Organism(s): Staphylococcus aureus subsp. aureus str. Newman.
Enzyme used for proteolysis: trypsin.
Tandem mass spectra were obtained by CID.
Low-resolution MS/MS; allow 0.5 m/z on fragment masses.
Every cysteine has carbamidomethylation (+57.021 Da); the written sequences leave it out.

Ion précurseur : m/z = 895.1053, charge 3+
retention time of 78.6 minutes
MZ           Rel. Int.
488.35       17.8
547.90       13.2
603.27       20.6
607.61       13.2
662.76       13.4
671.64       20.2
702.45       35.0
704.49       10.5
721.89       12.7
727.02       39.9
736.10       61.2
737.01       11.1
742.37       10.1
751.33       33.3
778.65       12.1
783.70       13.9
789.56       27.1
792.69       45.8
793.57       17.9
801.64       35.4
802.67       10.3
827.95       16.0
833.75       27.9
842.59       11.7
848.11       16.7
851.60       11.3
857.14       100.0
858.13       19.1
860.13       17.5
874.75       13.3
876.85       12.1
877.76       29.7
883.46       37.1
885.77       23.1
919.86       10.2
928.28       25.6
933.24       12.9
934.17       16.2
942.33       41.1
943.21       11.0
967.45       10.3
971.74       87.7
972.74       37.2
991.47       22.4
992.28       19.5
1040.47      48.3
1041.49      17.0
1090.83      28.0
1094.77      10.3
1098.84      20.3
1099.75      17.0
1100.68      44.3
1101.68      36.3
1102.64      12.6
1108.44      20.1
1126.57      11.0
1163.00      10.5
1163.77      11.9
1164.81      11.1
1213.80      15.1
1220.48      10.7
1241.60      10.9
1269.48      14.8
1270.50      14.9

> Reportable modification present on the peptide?
No modifications to list.

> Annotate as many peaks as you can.
  488.35 y4
  603.27 y5
  702.45 y6
  801.64 y7
  1100.68 y10
  1213.80 y11
  607.61 y11^2
  928.28 y16^2
  1040.47 y18^2
  1090.83 y19^2
  751.33 y20^3
  742.37 b7
  547.90 b10^2
  1241.60 b11
  736.10 b13^2
  792.69 b14^2
  885.77 b16^2
  942.33 b17^2
  991.47 b18^2
  1098.84 b20^2
  1269.48 b23^2
  671.64 y12^2 or b12^2
  857.14 b15^2 or y23^3
  971.74 y9 or y17^2
  802.67 y7+i
  1101.68 y10+i

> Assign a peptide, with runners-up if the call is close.
1. DSDDATHSHQFTQIEGLVVDKNVK | 99%

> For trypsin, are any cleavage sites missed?
Missed after K21; count 1.

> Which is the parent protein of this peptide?
Phenylalanine--tRNA ligase alpha subunit (pheS, A6QG39), residues 202 to 225.